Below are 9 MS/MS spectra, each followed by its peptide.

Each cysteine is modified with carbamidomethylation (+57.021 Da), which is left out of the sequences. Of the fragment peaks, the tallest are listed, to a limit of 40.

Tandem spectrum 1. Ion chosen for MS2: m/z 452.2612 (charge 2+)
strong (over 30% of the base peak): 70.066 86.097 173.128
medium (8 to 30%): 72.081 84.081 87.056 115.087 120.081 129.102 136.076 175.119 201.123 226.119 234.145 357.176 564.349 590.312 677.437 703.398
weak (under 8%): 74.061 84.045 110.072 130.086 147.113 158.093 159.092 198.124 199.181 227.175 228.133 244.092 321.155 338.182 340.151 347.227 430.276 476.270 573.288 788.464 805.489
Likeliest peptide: SLLNELSK
Conf.: very high
Monoisotopic mass: 902.5073 Da
Cleavages seen: 6 of 7
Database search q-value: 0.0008
Peak labels:
  84.045 Imm-E-H2O
  84.081 Imm-K-NH3
  86.097 Imm-L/I
  87.056 Imm-N
  129.102 y1-H2O
  130.086 y1-NH3
  147.113 y1
  173.128 a2
  199.181 internal LL-CO
  201.123 b2
  227.175 internal LL
  228.133 internal LN
  234.145 y2
  244.092 internal NE
  347.227 y3
  357.176 internal LNE
  476.270 y4
  573.288 y5-NH3
  590.312 y5
  703.398 y6

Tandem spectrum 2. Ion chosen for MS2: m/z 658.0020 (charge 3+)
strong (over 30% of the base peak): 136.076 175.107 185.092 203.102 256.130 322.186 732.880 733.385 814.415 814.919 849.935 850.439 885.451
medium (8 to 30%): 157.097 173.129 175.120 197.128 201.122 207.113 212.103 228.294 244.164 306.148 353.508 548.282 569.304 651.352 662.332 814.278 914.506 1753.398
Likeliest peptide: TTAAYYQEILRNPEFR
Conf.: very high
Monoisotopic mass: 1970.9850 Da
Cleavages seen: 9 of 15
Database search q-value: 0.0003
Peak labels:
  136.076 Imm-Y
  175.107 a2
  175.120 y1
  185.092 b2-H2O
  203.102 b2
  212.103 internal NP
  256.130 b3-H2O
  322.186 y2
  548.282 y4
  651.352 y10^2
  662.332 y5
  732.880 y11^2
  733.385 y11^2 13C
  814.415 y12^2
  814.919 y12^2 13C
  849.935 y13^2
  850.439 y13^2 13C
  885.451 y14^2

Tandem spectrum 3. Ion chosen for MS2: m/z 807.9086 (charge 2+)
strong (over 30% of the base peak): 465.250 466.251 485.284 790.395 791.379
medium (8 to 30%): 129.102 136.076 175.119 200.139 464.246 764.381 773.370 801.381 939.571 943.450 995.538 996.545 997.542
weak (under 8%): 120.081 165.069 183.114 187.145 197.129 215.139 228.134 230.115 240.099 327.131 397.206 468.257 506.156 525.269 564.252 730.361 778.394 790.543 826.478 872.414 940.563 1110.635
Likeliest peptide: M[+15.9949]QDDAVIILDPVNR
Conf.: high
Monoisotopic mass: 1613.8083 Da
Cleavages seen: 5 of 13
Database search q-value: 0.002
Peak labels:
  175.119 y1
  327.131 b3-CH4SO
  468.257 y4-NH3
  485.284 y4
  506.156 b4
  826.478 y7
  939.571 y8

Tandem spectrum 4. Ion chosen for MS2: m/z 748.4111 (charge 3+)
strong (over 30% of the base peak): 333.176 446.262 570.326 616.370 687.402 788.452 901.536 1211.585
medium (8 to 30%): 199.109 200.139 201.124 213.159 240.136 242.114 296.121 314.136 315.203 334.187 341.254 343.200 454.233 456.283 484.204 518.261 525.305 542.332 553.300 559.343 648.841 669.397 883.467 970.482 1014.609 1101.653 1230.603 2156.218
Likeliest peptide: KVDNLPTDSTASILTAGLLGEK
Conf.: very high
Monoisotopic mass: 2242.2056 Da
Cleavages seen: 14 of 21
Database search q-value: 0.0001
Peak labels:
  199.109 internal PT
  201.124 internal SI
  314.136 internal PTD
  315.203 a3
  333.176 y3
  334.187 b6^2
  343.200 b3
  446.262 y4
  542.332 y11-H2O^2
  553.300 b5-NH3
  559.343 y5
  570.326 b5
  616.370 y6
  669.397 y7-H2O
  687.402 y7
  788.452 y8
  883.467 b8
  901.536 y9
  970.482 b9
  1014.609 y10
  1101.653 y11
  1211.585 b12-H2O

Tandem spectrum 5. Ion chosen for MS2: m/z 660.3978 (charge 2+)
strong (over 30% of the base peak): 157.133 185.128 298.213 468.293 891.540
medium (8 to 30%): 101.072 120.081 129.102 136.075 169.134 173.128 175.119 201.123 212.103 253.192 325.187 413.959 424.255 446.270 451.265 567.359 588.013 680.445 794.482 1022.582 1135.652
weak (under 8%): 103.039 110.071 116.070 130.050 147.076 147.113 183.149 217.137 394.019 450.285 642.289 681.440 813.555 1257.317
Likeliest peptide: AIIMPNLVPPVR
Conf.: very high
Monoisotopic mass: 1318.7795 Da
Cleavages seen: 8 of 11
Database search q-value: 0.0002
Peak labels:
  157.133 a2
  175.119 y1
  185.128 b2
  212.103 internal PN
  298.213 b3
  325.187 internal PNL
  424.255 internal PNLV
  446.270 y8^2
  450.285 y4-H2O
  451.265 y4-NH3
  468.293 y4
  567.359 y5
  680.445 y6
  794.482 y7
  891.540 y8
  1022.582 y9
  1135.652 y10

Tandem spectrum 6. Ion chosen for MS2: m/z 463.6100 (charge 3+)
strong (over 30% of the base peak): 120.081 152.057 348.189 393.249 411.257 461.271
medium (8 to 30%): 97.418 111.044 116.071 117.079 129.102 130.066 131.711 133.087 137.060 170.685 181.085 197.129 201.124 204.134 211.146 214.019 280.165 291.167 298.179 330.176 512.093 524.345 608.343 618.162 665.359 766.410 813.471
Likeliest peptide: LPVTIVTGFLGSGK
Conf.: very high
Monoisotopic mass: 1387.8075 Da
Cleavages seen: 10 of 13
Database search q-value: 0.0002
Peak labels:
  120.081 Imm-F
  129.102 y1-H2O
  197.129 internal PV
  201.124 internal VT
  204.134 y2
  211.146 b2
  280.165 internal PVT-H2O
  291.167 y3
  298.179 internal PVT
  330.176 y4-H2O
  348.189 y4
  393.249 b4-H2O
  411.257 b4
  461.271 y5
  524.345 b5
  608.343 y6
  665.359 y7
  766.410 y8

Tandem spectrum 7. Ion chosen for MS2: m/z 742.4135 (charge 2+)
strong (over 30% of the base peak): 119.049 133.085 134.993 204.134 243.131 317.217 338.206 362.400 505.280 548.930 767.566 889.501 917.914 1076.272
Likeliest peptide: [-17.0265]-QILEQTGLLGMIGK
Conf.: high
Monoisotopic mass: 1482.8116 Da
Cleavages seen: 4 of 13
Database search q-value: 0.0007
Peak labels:
  204.134 y2
  243.131 internal LE
  317.217 y3
  338.206 b3
  505.280 y5

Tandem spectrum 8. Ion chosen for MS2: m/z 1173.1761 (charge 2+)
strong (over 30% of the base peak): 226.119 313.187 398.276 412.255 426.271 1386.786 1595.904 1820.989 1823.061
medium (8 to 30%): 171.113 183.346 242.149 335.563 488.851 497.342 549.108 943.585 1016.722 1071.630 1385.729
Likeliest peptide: AALGIVPQPLNAEQTAGLVELLK
Conf.: high
Monoisotopic mass: 2344.3366 Da
Cleavages seen: 6 of 22
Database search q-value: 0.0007
Peak labels:
  171.113 internal LG
  226.119 internal PQ
  242.149 internal ALG
  313.187 b4
  398.276 a5
  426.271 b5
  943.585 y9
  1071.630 y10
  1385.729 b14-NH3
  1595.904 y15
  1820.989 y17

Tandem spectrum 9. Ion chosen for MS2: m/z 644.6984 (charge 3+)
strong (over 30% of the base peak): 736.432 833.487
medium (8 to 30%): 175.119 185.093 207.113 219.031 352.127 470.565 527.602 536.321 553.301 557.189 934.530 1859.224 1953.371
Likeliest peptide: QTLLDVQSLTPSLFTLR
Conf.: high
Monoisotopic mass: 1931.0728 Da
Cleavages seen: 5 of 16
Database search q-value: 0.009
Peak labels:
  175.119 y1
  185.093 internal PS
  536.321 y4
  553.301 b5-H2O
  736.432 y6
  833.487 y7
  934.530 y8

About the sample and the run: Enzymatic digestion was performed using trypsin. Fragmentation by HCD; spectra measured on Q Exactive.